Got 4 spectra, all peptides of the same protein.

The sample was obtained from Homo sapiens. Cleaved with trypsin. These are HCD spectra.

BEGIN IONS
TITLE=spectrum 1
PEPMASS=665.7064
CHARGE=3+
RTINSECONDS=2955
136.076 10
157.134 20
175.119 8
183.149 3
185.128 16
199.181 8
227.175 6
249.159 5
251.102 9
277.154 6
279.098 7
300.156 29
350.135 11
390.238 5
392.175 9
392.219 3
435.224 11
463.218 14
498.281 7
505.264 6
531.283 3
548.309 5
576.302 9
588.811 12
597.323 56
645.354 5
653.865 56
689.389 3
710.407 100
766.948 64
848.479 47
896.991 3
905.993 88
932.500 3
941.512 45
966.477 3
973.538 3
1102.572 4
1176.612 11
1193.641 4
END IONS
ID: IADYLLLPLAEREHVSR - 99%
Fragment matches: imm(Y) = 136.08; a2 = 157.13; y1 = 175.12; b2 = 185.13; int LL-CO = 199.18; int LL = 227.18; int YL-CO = 249.16; int DY-CO = 251.10; int YL = 277.15; int DY = 279.10; b3 = 300.16; int ADY = 350.14; int YLL = 390.24; a4 = 435.22; b4 = 463.22; y4 = 498.28; int DYLL = 505.26; a5 = 548.31; b5 = 576.30; y10-NH3 2+ = 588.81; y10 2+ = 597.32; y11-NH3 2+ = 645.35; y11 2+ = 653.87; b6 = 689.39; y12 2+ = 710.41; y13 2+ = 766.95; y14 2+ = 848.48; y15-H2O 2+ = 896.99; y15 2+ = 905.99; y16-H2O 2+ = 932.50; y16 2+ = 941.51; y8-NH3 = 966.48; y10-NH3 = 1176.61; y10 = 1193.64

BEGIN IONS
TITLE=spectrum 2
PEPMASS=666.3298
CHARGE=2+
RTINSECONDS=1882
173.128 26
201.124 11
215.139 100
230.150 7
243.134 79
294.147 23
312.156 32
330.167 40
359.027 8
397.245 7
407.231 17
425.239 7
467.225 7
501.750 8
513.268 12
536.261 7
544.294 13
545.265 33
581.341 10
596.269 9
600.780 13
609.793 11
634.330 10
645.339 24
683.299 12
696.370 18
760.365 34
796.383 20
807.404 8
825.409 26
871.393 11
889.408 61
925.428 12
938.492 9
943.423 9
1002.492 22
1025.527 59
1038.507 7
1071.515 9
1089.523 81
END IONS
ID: LESLEDTHIM[Oxidation]K - 99%
Fragment matches: int SL-CO = 173.13; int SL = 201.12; a2 = 215.14; y2-CH4SO = 230.15; b2 = 243.13; y2 = 294.15; b3-H2O = 312.16; b3 = 330.17; y3 = 407.23; b4-H2O = 425.24; int DTHI = 467.23; y8 2+ = 501.75; y9-CH4SO 2+ = 513.27; y9-H2O 2+ = 536.26; y4 = 544.29; y9 2+ = 545.27; y5-CH4SO = 581.34; y10-H2O 2+ = 600.78; y10 2+ = 609.79; p-CH4SO 2+ = 634.33; y5 = 645.34; y6-CH4SO = 696.37; y6 = 760.37; y7-CH4SO = 825.41; y7-H2O = 871.39; y7 = 889.41; b8 = 925.43; y8-CH4SO = 938.49; y8 = 1002.49; y9-CH4SO = 1025.53; b9 = 1038.51; y9-H2O = 1071.52; y9 = 1089.52

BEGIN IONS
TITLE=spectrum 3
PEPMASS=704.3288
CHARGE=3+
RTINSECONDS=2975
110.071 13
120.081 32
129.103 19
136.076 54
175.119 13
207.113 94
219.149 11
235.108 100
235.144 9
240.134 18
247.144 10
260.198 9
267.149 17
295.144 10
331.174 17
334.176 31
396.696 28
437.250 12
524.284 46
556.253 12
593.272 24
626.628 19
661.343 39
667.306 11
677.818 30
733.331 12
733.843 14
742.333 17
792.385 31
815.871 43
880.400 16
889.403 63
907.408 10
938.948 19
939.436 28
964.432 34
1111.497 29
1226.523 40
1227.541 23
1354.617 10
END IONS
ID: AYVFFEKDFGDMHSYVR - 99%
Fragment matches: imm(H) = 110.07; imm(F) = 120.08; imm(Y) = 136.08; y1 = 175.12; a2 = 207.11; int VF-CO = 219.15; b2 = 235.11; int VF = 247.14; int FF-CO = 267.15; int FF = 295.14; y5 2+ = 331.17; b3 = 334.18; y6 2+ = 396.70; y3 = 437.25; y4 = 524.28; y9 2+ = 556.25; y14 3+ = 593.27; y5 = 661.34; y11 2+ = 677.82; y12-H2O 2+ = 733.33; y12 2+ = 742.33; y6 = 792.39; y13 2+ = 815.87; y14-H2O 2+ = 880.40; y14 2+ = 889.40; y7 = 907.41; y15 2+ = 938.95; y8 = 964.43; y9 = 1111.50; y10 = 1226.52; y11 = 1354.62

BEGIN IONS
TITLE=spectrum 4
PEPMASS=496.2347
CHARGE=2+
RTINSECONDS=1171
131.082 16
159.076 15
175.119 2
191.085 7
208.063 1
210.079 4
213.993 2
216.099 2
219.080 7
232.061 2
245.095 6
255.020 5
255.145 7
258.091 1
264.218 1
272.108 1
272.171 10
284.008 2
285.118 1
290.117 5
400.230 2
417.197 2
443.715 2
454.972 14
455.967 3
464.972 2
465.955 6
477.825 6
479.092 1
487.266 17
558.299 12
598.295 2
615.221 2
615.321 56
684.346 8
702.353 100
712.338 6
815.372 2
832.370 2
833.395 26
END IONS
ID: SAMSGASQPR - 99%
Fragment matches: a2 = 131.08; b2 = 159.08; y1 = 175.12; int MS-CO = 191.09; int SQ = 216.10; int MS = 219.08; y2-NH3 = 255.15; b3-H2O = 272.11; y2 = 272.17; b3 = 290.12; y3 = 400.23; y8 2+ = 417.20; y9-H2O 2+ = 443.72; y4 = 487.27; y5 = 558.30; y6-NH3 = 598.30; y6 = 615.32; y7-H2O = 684.35; y7 = 702.35; y8 = 833.40

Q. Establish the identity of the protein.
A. Tribbles homolog 1 (TRIB1, Q96RU8).

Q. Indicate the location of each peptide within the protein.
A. SAMSGASQPR (8-17), IADYLLLPLAEREHVSR (91-107), AYVFFEKDFGDMHSYVR (156-172), LESLEDTHIMK (223-233).

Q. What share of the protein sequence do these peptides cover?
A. Sequence coverage is 15% (55 of 372 residues).